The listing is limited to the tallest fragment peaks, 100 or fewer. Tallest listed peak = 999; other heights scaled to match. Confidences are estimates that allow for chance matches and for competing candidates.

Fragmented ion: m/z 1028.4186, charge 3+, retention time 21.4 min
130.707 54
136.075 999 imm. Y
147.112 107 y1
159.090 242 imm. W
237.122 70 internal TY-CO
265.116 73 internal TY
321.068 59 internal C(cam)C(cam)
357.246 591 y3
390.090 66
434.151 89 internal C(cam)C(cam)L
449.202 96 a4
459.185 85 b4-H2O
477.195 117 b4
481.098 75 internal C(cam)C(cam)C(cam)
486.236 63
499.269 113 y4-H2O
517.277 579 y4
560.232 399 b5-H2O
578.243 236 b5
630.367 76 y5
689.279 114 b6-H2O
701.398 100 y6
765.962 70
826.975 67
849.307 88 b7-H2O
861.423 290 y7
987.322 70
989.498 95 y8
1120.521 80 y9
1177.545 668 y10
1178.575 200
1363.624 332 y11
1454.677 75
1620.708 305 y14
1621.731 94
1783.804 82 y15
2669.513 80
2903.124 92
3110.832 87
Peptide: (pyro)-QTTYTEC(cam)C(cam)C(cam)LYGEAWGMQC(cam)ALC(cam)PLK
Estimated confidence: 0.99
Formula: C130H195N33O42S6 | Theoretical neutral mass: 3082.2462 Da | Bond coverage: 14 of 24 | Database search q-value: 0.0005

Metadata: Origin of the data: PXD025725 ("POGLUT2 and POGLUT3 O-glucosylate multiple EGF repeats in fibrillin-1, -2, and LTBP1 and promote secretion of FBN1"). This sample is of Homo sapiens origin. Conditions of this sample: strain: HEK293T; material: recombinant protein purified from conditioned medium; genotype: wild type; protein: LTBP1. Proteins were proteolysed with trypsin. Fragmentation: HCD; instrument: Q Exactive.